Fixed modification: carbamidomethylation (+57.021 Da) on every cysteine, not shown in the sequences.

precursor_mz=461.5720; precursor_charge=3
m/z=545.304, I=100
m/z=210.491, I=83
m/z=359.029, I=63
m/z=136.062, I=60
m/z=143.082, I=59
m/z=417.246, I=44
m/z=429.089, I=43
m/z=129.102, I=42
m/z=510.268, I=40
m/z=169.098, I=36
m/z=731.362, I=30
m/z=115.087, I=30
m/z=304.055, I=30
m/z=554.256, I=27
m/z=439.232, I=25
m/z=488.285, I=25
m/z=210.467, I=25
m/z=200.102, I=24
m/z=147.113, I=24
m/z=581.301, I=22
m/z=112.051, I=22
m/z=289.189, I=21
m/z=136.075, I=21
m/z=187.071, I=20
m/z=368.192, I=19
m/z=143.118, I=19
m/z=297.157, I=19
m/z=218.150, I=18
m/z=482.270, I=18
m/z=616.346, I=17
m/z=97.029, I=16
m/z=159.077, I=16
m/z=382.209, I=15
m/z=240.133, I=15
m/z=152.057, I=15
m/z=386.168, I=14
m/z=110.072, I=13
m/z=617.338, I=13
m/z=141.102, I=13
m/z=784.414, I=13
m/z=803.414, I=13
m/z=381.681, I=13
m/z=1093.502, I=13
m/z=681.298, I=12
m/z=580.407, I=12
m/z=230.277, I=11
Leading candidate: AAAPAAGAADAGAGAAAK
Confidence in the match: very strong
Alternative assignments: none in contention
Mods: none; Formula: C57H95N19O21; Theoretical neutral mass: 1381.6950 Da; Explained intensity: 49%; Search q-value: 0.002; Taxon: Toxoplasma gondii; Termini: one end was not made by the enzyme; Residues whose order the peaks leave open: A3-A5, A6-G7, G14-A15
Fragment assignments:
m/z=545.304, I=100 <y7>
m/z=210.491, I=83 <none>
m/z=359.029, I=63 <none>
m/z=136.062, I=60 <none>
m/z=143.082, I=59 <b2>
m/z=417.246, I=44 <y5>
m/z=429.089, I=43 <none>
m/z=129.102, I=42 <y1-H2O>
m/z=510.268, I=40 <b7>
m/z=169.098, I=36 <none>
m/z=731.362, I=30 <y9>
m/z=115.087, I=30 <a2>
m/z=304.055, I=30 <none>
m/z=554.256, I=27 <none>
m/z=439.232, I=25 <internal-PAAGAA>
m/z=488.285, I=25 <y6>
m/z=210.467, I=25 <none>
m/z=200.102, I=24 <internal-AAG>
m/z=147.113, I=24 <y1>
m/z=581.301, I=22 <b8>
m/z=112.051, I=22 <none>
m/z=289.189, I=21 <y3>
m/z=136.075, I=21 <none>
m/z=187.071, I=20 <none>
m/z=368.192, I=19 <internal-PAAGA>
m/z=143.118, I=19 <none>
m/z=297.157, I=19 <internal-PAAG>
m/z=218.150, I=18 <y2>
m/z=482.270, I=18 <a7>
m/z=616.346, I=17 <y8>
m/z=97.029, I=16 <none>
m/z=159.077, I=16 <none>
m/z=382.209, I=15 <b5>
m/z=240.133, I=15 <internal-AAP>
m/z=152.057, I=15 <none>
m/z=386.168, I=14 <none>
m/z=110.072, I=13 <none>
m/z=617.338, I=13 <none>
m/z=141.102, I=13 <none>
m/z=784.414, I=13 <none>
m/z=803.414, I=13 <none>
m/z=381.681, I=13 <none>
m/z=1093.502, I=13 <none>
m/z=681.298, I=12 <none>
m/z=580.407, I=12 <none>
m/z=230.277, I=11 <none>

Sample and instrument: Sample: Toxoplasma gondii. Digestion protease: trypsin. Instrument | Q Exactive HF.